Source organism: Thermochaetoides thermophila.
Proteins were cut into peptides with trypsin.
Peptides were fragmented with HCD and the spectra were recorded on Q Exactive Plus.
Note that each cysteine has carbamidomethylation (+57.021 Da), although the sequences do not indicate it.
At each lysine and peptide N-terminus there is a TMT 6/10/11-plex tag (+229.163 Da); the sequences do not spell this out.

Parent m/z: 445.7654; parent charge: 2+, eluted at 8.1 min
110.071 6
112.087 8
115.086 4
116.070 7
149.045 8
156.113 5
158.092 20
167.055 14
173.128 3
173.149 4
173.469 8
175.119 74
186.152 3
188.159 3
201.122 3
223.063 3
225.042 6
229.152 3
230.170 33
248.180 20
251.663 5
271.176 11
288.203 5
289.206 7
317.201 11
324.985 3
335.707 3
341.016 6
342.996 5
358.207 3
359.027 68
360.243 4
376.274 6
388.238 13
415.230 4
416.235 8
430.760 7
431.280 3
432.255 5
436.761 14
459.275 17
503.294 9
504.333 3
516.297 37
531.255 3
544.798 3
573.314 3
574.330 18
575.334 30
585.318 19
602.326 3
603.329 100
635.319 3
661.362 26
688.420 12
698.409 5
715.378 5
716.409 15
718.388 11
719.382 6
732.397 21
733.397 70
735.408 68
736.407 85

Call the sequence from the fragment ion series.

Precursor (2+) at m/z 445.7654: neutral mass 889.516 Da.

y ladder, read from the C-terminal end, beginning with water plus a proton (19.018):
y1 175.119: +156.101 = R
y2 288.203: +113.084 = L/I
y4 432.255: +144.052 = a gap, perhaps G + S
y5 503.294: +71.039 = A
y6 574.330: +71.036 = A
Between the last y ion and the whole peptide (MH+): 316.19 = S with the terminal +229.16

Beginning at a proton (1.007), read the b ions from the N-terminus:
b1 317.201: +316.194 = S with the terminal +229.16
b2 388.238: +71.037 = A
b3 459.275: +71.037 = A
b4 516.297: +57.022 = G
b5 603.329: +87.032 = S
b6 716.409: +113.080 = L/I
Beyond the last b ion, up to the whole peptide (MH+, less water): 156.10 = R

SAAGSLR, calculated mass 889.518 Da, is the peptide that was matched. Caveat: nothing in these steps tells L from I.

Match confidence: 0.99
Assigned peaks:
b5: 603.329
y1: 175.119
b4: 516.297
intact tag: 230.170
a5: 575.334
y1-NH3: 158.092
b5-H2O: 585.318
y6: 574.330
b3: 459.275
b6: 716.409
prec-H2O++: 436.761
b2: 388.238
a6: 688.420
y2-NH3: 271.176
b1: 317.201
y5: 503.294
imm. R-NH3: 112.087
a1: 289.206
y4: 432.255
y2: 288.203
a2: 360.243
y4-NH3: 415.230
a3: 431.280
y3-NH3: 358.207